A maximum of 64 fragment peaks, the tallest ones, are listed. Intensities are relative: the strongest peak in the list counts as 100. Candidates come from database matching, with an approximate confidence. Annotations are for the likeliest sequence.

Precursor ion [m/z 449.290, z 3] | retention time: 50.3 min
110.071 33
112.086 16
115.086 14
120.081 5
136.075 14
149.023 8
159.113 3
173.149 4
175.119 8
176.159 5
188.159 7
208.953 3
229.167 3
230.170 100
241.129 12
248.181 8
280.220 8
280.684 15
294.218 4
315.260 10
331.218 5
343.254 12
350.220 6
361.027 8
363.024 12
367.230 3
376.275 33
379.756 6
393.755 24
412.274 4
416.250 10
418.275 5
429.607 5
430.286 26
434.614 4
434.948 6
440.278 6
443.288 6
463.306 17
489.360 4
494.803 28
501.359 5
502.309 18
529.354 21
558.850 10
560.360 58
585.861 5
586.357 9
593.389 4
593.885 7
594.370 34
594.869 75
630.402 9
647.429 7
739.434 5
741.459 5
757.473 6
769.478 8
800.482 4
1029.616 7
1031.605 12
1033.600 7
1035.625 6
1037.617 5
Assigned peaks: y1 +K(+229.16) (376.275), y2 +S (463.306), y3 +P (560.360), y3++ (280.684), y7++ (502.309), b1 +(+229.16)-I (343.254), b2 +S (430.286), b3 +V (529.354), b4 +T (630.402), b5++ +R (393.755), y4-NH3++ (350.220), y5-NH3 (800.482), b2-H2O (412.274), b5-NH3 (769.478), a1 (315.260), a3 (501.359), precursor-H2O+++ (443.288), R-NH3 immonium (112.086), intact tag (230.170)
Rank 1: (+229.16)-ISVTRPSK(+229.16), 99%
Modified residues: a TMT 6/10/11-plex tag on the N-terminus and a TMT 6/10/11-plex tag on K8; Monoisotopic mass: 1344.8495 Da; Intensity explained: 47%; Bond coverage: 7 of 7; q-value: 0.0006; Protein match: Complement factor B (CFB, P81187); Species: Bos taurus; Observed mass: 1344.848 Da; Order taken from the database: none

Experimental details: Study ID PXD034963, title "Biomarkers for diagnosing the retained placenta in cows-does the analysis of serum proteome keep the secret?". organism=Bos taurus. Experimental condition: material: serum; time: 12-24 h after calving; mixed groups: retained placenta and physiologic puerperium samples plus pooled internal standard. Enzymatic digestion was performed using trypsin. MS instrument: Q Exactive.